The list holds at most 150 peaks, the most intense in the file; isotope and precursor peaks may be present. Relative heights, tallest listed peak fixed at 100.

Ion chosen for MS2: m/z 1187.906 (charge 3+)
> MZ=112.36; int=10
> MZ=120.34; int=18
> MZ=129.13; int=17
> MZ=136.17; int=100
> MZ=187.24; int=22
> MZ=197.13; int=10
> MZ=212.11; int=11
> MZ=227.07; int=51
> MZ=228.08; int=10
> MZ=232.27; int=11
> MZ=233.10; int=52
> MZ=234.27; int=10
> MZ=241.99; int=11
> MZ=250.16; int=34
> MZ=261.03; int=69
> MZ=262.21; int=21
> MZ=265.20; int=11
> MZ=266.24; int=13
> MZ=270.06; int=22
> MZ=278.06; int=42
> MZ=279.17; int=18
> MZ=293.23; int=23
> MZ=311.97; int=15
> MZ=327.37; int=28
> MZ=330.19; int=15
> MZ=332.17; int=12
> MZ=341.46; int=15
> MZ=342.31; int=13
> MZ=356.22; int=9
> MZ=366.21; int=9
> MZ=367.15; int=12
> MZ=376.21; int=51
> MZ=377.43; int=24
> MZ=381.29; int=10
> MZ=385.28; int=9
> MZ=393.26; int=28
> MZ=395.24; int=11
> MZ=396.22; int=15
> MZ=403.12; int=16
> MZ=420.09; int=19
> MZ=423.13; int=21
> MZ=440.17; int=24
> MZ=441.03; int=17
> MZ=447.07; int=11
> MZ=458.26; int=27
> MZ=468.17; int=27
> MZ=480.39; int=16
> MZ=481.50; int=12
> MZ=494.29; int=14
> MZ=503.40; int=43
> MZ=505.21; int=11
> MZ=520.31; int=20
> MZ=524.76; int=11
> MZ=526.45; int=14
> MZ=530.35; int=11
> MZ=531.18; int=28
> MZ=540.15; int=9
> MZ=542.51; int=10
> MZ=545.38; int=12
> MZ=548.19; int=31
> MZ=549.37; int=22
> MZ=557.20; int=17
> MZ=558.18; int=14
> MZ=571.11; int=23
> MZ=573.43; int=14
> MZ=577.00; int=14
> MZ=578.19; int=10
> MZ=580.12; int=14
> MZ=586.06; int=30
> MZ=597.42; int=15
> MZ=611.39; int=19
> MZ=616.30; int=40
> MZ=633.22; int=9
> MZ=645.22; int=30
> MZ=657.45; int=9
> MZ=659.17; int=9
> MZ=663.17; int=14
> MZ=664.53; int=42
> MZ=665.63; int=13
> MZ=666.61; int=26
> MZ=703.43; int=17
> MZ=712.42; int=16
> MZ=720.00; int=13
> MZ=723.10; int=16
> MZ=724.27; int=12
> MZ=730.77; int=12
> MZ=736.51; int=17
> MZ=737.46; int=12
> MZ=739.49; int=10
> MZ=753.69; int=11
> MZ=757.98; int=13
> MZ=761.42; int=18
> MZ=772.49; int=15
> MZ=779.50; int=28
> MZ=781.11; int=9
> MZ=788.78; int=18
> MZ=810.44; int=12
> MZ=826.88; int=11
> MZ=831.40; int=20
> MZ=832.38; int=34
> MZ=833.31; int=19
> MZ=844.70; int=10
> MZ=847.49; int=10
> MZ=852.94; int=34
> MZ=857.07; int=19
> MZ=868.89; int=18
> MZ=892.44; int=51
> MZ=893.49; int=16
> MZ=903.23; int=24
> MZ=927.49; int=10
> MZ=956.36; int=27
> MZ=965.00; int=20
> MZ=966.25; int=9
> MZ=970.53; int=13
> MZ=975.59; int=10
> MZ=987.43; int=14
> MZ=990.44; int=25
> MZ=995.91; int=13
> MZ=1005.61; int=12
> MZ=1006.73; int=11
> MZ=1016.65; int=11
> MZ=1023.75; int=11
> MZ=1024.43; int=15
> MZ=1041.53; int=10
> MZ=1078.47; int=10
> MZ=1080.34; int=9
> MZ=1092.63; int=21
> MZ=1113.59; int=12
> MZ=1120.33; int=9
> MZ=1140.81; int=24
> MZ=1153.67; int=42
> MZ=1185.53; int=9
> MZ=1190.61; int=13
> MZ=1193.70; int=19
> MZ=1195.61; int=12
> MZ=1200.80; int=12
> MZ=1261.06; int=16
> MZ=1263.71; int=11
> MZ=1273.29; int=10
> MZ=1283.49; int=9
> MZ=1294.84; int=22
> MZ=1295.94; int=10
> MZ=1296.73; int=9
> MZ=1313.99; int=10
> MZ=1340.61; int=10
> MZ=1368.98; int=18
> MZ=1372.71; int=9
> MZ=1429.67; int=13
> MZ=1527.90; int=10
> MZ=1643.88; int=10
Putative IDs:
  YNPEVDTAPHSAFYEVPYDATTSLLDALGYIK via the M+1 peak (65%)
  YN[Deamidated]PEVDTAPHSAFYEVPYDATTSLLDALGYIK (10%)
Deamidation and a 13C precursor both add about 1 Da.
Assigned peaks, taking the likeliest candidate: 129.13 y1-H2O, 136.17 imm. Y, 250.16 a2, 261.03 b2-NH3, 278.06 b2, 423.13 y3, 480.39 y4, 503.40 y9(2+), 664.53 y6, 665.63 y6 isotope, 779.50 y7, 892.44 y8, 893.49 y8 isotope, 987.43 b9, 1005.61 y9, 1092.63 y10, 1193.70 y11, 1294.84 y12, 1295.94 y12 isotope, 1429.67 b13, 1643.88 y15

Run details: Sample organism: Escherichia coli. Conditions of this sample: material: cell pellet; medium: Mueller-Hinton II broth; time: overnight culture. The peptides come from proteins digested with trypsin. Precursors were fragmented using HCD; instrument: Orbitrap Fusion Lumos. MS2 resolution: low (0.5 m/z tolerance).